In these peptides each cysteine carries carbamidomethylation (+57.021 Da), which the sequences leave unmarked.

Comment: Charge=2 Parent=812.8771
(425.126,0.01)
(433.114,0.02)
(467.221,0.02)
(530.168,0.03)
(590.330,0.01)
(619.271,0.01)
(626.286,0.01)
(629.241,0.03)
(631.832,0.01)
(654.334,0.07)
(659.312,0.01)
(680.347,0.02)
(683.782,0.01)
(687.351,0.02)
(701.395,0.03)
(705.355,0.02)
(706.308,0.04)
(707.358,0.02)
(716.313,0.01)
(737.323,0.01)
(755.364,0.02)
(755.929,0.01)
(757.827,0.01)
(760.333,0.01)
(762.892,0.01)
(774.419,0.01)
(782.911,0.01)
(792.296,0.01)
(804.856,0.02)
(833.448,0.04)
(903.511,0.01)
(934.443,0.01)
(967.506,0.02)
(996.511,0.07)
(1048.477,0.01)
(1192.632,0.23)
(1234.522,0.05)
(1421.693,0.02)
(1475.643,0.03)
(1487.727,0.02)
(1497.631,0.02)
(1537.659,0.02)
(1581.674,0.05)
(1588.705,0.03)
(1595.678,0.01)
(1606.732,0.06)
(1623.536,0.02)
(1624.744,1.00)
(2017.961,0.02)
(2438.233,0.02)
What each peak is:
b(4) 433.114
b(5) 530.168
y(5) 590.330
b(6) 629.241
y(11)^2 654.334
y(6)-H2O 687.351
y(6) 705.355
y(13)^2 755.364
b(7) 792.296
y(7) 833.448
y(8) 996.511
y(10) 1192.632
b(11) 1234.522
p 1624.744
Best candidate: DSDDPVYKDAQMIK 0.99
Modifications: none
Formula: C69H109N17O26S
Monoisotopic mass: 1623.7450 Da
Error: -3.3 ppm
Explained intensity: 70%
Backbone bonds with an ion: 9 of 13
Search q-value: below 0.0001
Protein: VWFA domain-containing protein (A0A8C9XHF1)
Location: 344-357

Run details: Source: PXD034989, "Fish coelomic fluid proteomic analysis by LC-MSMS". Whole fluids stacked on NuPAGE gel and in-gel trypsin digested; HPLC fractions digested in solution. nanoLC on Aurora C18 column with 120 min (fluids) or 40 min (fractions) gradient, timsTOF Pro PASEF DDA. Proteolytic enzyme: trypsin. Instrument used: timsTOF Pro.